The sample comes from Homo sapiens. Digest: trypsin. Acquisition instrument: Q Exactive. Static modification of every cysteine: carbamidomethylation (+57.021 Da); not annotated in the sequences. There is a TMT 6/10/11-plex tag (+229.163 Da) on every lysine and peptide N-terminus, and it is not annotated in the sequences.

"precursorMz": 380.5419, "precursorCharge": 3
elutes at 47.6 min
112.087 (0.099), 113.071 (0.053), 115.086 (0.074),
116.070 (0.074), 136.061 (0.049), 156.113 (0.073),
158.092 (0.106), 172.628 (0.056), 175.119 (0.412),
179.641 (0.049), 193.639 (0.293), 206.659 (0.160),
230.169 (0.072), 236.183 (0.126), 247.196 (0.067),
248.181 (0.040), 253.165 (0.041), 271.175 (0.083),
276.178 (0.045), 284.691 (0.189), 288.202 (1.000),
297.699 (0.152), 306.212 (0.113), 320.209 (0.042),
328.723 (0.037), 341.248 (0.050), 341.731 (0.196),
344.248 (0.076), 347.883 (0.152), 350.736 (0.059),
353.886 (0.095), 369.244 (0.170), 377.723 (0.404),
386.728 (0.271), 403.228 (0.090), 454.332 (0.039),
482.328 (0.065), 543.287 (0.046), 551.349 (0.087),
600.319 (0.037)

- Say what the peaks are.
  175.119 = y1, 288.202 = y2, 403.228 = y3, 193.639 = b1++, 158.092 = y1-NH3, 271.175 = y2-NH3, 543.287 = y5-H3PO4, 482.328 = b2-NH3, 284.691 = b3-H3PO4++, 320.209 = b4-H3PO4++, 377.723 = b5-H3PO4++, 347.883 = parent-H3PO4+++, 112.087 = imm R-NH3, 230.169 = cleaved tag

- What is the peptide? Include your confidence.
  RLS(+79.97)ADIR
How sure: 0.99